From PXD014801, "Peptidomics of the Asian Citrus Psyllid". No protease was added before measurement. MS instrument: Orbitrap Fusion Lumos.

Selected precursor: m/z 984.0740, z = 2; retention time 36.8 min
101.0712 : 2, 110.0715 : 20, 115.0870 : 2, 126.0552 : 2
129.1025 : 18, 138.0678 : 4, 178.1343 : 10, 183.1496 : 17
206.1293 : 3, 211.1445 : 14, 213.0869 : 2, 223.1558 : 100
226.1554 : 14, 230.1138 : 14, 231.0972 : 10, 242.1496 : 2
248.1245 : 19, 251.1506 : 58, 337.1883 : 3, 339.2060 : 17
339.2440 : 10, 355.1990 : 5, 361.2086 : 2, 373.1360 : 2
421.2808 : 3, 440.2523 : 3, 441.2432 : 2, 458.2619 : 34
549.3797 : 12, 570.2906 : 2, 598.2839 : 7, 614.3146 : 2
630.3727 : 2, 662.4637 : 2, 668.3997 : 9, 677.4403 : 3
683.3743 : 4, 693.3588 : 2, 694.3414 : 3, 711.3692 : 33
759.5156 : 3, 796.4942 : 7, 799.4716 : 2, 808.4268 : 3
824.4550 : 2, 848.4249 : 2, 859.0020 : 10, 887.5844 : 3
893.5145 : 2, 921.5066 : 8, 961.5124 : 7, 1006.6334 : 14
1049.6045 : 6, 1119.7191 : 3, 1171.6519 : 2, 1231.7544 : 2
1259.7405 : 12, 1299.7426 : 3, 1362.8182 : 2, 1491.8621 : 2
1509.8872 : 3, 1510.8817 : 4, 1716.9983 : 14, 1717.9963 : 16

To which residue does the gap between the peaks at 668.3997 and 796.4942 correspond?
Observed 128.0945, residue mass 128.0950, matched to lysine (K).

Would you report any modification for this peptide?
No, there is none to report.

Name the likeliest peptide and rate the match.
HIPKENELPIKPIPIQT - near certain

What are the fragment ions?
| m/z | ion |
|---|---|
| 101.0712 | immonium Q |
| 110.0715 | immonium H |
| 183.1496 | internal IP-CO |
| 211.1445 | internal IP |
| 223.1558 | a2 |
| 226.1554 | internal PK |
| 230.1138 | y2-H2O |
| 231.0972 | y2-NH3 |
| 242.1496 | internal IQ |
| 248.1245 | y2 |
| 251.1506 | b2 |
| 337.1883 | internal PKE-H2O |
| 339.2060 | internal PIQ |
| 355.1990 | internal PKE |
| 361.2086 | y3 |
| 373.1360 | internal ENE |
| 421.2808 | internal PIPI |
| 440.2523 | y4-H2O |
| 458.2619 | y4 |
| 549.3797 | internal PIKPI |
| 598.2839 | internal PKENE |
| 668.3997 | y6 |
| 711.3692 | internal PKENEL |
| 796.4942 | y7 |
| 848.4249 | b7 |
| 859.0020 | y15^2 |
| 961.5124 | b8 |
| 1006.6334 | y9 |
| 1119.7191 | y10 |
| 1171.6519 | b10 |
| 1299.7426 | b11 |
| 1491.8621 | y13 |
| 1509.8872 | b13 |
| 1510.8817 | b13 M+1 |
| 1716.9983 | y15 |
| 1717.9963 | y15 M+1 |

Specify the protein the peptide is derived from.
Uncharacterized protein LOC103510411 isoform X1 (LOC103510411, A0A1S4ED84), residues 144 to 160.

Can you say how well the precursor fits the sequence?
That is an error of +4.2 ppm, since the calculated m/z is 984.0699.

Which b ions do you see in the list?
b2, b7, b8, b10, b11 and b13.

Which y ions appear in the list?
y2, y3, y4, y6, y7, y9, y10, y13 and y15.